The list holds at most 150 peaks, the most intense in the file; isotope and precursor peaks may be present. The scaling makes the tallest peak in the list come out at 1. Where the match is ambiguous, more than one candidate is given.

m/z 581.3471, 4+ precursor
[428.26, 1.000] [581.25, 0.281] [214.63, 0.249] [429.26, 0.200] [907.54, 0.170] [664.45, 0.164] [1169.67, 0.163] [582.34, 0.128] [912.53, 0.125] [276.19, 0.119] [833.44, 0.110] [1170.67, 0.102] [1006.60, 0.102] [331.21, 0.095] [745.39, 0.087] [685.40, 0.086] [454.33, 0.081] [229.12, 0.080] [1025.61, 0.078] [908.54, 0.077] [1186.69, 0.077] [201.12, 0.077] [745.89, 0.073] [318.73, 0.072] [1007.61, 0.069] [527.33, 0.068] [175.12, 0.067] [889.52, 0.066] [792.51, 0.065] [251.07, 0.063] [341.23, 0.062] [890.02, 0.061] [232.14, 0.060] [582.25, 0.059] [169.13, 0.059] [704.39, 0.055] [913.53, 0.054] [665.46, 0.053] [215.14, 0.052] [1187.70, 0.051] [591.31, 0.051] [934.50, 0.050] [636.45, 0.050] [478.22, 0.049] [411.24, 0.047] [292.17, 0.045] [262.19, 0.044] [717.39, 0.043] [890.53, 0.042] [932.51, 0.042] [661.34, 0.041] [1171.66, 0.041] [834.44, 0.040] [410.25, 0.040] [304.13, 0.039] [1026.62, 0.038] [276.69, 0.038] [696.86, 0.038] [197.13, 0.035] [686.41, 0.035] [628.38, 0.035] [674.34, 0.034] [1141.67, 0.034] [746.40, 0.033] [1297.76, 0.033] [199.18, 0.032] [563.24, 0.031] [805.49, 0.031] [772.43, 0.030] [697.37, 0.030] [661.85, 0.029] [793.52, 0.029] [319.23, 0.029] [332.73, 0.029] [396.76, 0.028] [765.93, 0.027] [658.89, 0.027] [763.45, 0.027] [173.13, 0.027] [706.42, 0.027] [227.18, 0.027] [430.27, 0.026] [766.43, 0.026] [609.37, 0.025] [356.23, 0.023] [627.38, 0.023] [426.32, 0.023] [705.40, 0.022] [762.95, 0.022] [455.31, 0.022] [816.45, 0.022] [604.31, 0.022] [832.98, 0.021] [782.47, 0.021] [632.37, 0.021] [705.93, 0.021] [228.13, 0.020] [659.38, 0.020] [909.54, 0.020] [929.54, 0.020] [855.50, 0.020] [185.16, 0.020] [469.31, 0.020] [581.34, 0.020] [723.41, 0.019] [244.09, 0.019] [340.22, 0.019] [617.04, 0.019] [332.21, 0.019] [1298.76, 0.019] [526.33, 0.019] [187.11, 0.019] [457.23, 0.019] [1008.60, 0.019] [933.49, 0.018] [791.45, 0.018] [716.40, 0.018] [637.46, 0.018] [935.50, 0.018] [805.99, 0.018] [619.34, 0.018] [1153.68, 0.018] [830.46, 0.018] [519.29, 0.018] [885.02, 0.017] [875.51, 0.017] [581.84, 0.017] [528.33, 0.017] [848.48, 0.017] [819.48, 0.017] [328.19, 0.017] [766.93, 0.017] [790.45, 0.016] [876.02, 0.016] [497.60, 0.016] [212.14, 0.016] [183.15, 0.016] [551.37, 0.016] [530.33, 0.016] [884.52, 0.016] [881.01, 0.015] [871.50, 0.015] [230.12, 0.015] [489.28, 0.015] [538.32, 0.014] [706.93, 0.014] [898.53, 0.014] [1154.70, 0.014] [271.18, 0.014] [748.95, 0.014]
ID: ALRLPLQDVYKIGGIGTVPVGR
Probability correct: 0.99
Molecular formula: C106H180N30O28 | Theoretical neutral mass: 2321.3583 Da | Share of listed intensity explained: 60% | Protein match: Elongation factor 1-alpha (EF1-alpha, Q2V085) | Neutral mass: 2321.359 Da | Residues whose order the peaks leave open: A1-R3, L4-P5
Annotation:
VP-28 internal 169.13
TV-28 internal 173.13
y1 175.12
VP internal 197.13
TV internal 201.12
y4(2+) 214.63
y4(2+) 13C 215.14
IGG internal 228.13
y2 232.14
QD internal 244.09
b5(2+) 276.19
b5(2+) 13C 276.69
YK internal 292.17
y3 331.21
b6(2+) 332.73
b3 341.23
KIGG internal 356.23
b7(2+) 396.76
y4-18 410.25
y4-17 411.24
y4 428.26
y4 13C 429.26
y4 13C2 430.27
y5 527.33
b5 551.37
y6 628.38
b18(3+) 632.37
a6 636.45
a6 13C 637.46
y13(2+) 658.89
b6 664.45
b6 13C 665.46
y7 685.40
y7 13C 686.41
b12(2+) 705.93
b14(2+) 762.95
b14(2+) 13C 763.45
y15(2+) 765.93
y15(2+) 13C 766.43
y15(2+) 13C2 766.93
b7 792.51
b7 13C 793.52
b15(2+) 819.48
y9 855.50
b8-18 889.52
b8-18 13C 890.53
b17(2+) 898.53
b8 907.54
b8 13C 908.54
b8 13C2 909.54
y10 912.53
y10 13C 913.53
b9 1006.60
b9 13C 1007.61
b9 13C2 1008.60
y11 1025.61
y11 13C 1026.62
a10 1141.67
b10 1169.67
b10 13C 1170.67
b11 1297.76
b11 13C 1298.76
Looks chimeric with: VLKNLDVFVLDNSLR [z=3] - y4 489.28, y5 604.31, y6 717.39, b7 782.47, b8 929.54

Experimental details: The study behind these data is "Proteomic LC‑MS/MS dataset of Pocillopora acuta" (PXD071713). Source species: Pocillopora acuta. Recorded for this sample: material: whole larvae (pool of 10); time: planula larva. The sample was digested using trypsin. Instrument: Q Exactive HF; fragmentation: HCD.